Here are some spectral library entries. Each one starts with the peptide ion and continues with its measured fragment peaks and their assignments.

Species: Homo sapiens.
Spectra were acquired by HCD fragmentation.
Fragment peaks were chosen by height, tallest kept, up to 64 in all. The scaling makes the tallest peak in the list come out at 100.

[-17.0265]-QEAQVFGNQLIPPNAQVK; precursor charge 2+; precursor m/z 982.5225
200.104 / 4% "int(AQ)"
309.158 / 1% "int(PPN)"
312.121 / 3% "b3+"
329.147 / 3% "int(EAQ)"
380.195 / 2% "int(PPNA)"
412.185 / 2% "a4+"
413.220 / 2%
440.180 / 15% "b4+"
445.280 / 2% "y4+"
447.201 / 2% "int(FGNQ)"
494.226 / 1%
508.253 / 5% "int(PPNAQ)"
509.266 / 1%
511.254 / 5% "a5+"
515.263 / 2%
521.239 / 1% "b5-H2O+"
539.249 / 21% "b5+"
543.258 / 2%
559.323 / 1% "y5+"
560.281 / 2%
579.326 / 2%
607.323 / 6% "int(PPNAQV)"
625.332 / 3%
656.371 / 4% "y6+"
673.368 / 2%
686.318 / 7% "b6+"
735.418 / 3%
736.408 / 3% "y7-NH3+"
743.337 / 2% "b7+"
753.429 / 100% "y7+"
866.514 / 5% "y8+"
968.419 / 3% "b9-NH3+"
979.594 / 2% "y9+"
985.442 / 11% "b9+"
1080.513 / 1% "b10-H2O+"
1081.506 / 3% "b10-NH3+"
1098.527 / 11% "b10+"
1194.581 / 1% "b11-NH3+"
1278.723 / 3% "y12+"
1279.711 / 1%
1425.788 / 2% "y13+"
Probability: 99%